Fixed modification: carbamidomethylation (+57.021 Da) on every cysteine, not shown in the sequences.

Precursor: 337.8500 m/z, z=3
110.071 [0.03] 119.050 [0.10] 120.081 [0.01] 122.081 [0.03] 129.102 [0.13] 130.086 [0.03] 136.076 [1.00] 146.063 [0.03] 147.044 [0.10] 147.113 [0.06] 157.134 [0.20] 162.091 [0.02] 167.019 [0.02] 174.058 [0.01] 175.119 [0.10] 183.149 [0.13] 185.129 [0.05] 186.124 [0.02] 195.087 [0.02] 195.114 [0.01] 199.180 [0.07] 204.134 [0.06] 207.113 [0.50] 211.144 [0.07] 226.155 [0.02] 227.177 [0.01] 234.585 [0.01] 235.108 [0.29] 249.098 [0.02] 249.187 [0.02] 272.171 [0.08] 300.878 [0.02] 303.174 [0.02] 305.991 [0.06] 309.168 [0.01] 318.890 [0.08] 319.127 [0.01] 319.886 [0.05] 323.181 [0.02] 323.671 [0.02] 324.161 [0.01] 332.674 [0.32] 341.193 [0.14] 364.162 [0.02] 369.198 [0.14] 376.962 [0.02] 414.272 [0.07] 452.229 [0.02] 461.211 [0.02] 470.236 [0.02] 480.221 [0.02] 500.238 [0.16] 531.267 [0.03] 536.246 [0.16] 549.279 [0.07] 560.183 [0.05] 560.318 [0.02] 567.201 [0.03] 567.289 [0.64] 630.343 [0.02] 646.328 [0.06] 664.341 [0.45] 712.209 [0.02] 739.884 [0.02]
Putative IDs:
  YAIPPEHGK | high
Theoretical neutral mass: 1010.5185 Da
Error: +9.5 ppm
Matched intensity: 73%
Bond coverage: 7 of 8
Observed mass: 1010.528 Da
Residues the ladder does not order: Y1-A2
Fragment ions: imm. H = 110.071 | y1-H2O = 129.102 | y1-NH3 = 130.086 | imm. Y = 136.076 | y1 = 147.113 | int. AI-CO = 157.134 | int. IP-CO = 183.149 | int. AI = 185.129 | y2-H2O = 186.124 | int. HG = 195.087 | int. PP = 195.114 | y2 = 204.134 | a2 = 207.113 | int. IP = 211.144 | b2 = 235.108 | y3-H2O = 323.181 | y6-H2O^2 = 323.671 | y6^2 = 332.674 | y3 = 341.193 | int. PEH = 364.162 | y4-H2O = 452.229 | int. PPEH = 461.211 | y4 = 470.236 | y5-H2O = 549.279 | y5 = 567.289 | y6-H2O = 646.328 | y6 = 664.341

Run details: The sample was prepared from Homo sapiens. Ions fragmented via HCD.